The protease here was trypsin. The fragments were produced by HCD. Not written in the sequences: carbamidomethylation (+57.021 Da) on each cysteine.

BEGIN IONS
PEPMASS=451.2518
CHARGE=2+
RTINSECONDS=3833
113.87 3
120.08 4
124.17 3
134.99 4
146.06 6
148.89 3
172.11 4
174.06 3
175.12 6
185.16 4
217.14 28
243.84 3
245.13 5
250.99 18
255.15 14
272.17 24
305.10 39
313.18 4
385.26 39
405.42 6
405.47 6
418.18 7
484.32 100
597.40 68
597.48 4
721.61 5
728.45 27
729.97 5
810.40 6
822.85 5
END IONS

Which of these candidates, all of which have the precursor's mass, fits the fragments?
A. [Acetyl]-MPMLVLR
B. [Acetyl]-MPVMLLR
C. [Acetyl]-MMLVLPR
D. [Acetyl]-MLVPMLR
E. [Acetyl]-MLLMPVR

C.

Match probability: 0.99
Assignments:
mz,ion
146.06,a1
174.06,b1
175.12,y1
217.14,internal ML-28
245.13,internal ML
255.15,y2-17
272.17,y2
305.10,b2
385.26,y3
418.18,b3
484.32,y4
597.40,y5
728.45,y6